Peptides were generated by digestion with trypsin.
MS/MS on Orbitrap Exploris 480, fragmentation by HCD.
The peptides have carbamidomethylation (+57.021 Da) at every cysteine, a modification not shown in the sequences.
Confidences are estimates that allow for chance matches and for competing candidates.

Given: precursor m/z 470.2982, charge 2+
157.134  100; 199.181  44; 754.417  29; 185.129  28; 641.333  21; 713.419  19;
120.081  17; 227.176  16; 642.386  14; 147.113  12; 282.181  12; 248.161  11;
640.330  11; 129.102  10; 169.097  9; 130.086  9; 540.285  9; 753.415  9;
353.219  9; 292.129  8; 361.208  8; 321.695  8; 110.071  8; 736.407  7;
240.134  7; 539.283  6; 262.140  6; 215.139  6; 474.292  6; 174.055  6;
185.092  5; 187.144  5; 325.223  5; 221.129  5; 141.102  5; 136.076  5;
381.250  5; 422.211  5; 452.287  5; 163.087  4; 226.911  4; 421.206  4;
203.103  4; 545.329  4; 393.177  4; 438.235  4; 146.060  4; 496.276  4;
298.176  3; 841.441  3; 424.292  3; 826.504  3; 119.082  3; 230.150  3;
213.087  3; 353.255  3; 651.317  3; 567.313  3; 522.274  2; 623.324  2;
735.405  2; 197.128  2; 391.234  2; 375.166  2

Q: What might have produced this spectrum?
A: IIAPALVDK
ID confidence: 0.99

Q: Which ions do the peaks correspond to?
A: 129.102 -> y1-H2O | 130.086 -> y1-NH3 | 147.113 -> y1 | 199.181 -> a2 | 227.176 -> b2 | 240.134 -> internal APA | 262.140 -> y2 | 282.181 -> internal IAP | 321.695 -> y6++ | 353.219 -> internal IAPA | 361.208 -> y3 | 381.250 -> internal PALV | 474.292 -> y4 | 496.276 -> internal PALVD | 545.329 -> y5 | 642.386 -> y6 | 713.419 -> y7 | 826.504 -> y8

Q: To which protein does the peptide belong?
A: Enolase (O02654), residues 72 to 80.

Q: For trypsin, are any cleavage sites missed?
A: None.

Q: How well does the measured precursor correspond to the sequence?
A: The theoretical value, m/z 470.2973, yields a relative error of +1.9 ppm.

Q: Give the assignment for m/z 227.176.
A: m/z 227.176, ion b2, the first 2 residues (II), charge 1+.